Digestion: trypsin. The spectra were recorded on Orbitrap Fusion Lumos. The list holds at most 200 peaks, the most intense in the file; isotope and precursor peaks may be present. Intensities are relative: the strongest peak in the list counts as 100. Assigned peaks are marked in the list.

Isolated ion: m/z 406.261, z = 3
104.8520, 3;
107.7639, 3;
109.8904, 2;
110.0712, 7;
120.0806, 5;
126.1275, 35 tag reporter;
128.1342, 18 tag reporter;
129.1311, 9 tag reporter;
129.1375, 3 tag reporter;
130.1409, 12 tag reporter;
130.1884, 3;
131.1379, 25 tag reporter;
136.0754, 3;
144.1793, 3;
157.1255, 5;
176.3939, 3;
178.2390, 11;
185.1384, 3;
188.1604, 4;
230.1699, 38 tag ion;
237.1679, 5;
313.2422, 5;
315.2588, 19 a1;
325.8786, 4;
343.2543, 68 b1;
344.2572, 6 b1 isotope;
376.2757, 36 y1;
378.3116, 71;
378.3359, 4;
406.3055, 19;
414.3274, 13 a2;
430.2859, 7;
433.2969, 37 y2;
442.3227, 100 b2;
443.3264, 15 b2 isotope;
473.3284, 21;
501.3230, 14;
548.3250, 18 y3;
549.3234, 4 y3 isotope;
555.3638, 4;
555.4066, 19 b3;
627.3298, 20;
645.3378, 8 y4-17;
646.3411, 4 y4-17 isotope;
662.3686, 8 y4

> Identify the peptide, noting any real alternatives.
[TMT6plex]-LVINDGK[TMT6plex]
Match confidence: very likely, 95%
Other possibilities: none found

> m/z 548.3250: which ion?
Identity of m/z 548.3250: y3 - the last 3 residues (DGK), charge 1+.

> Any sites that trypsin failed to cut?
None present.

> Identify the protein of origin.
HIT domain-containing protein (SPAG8, A0ABI7X428), residues 145 to 151 (shared; other genes: 1).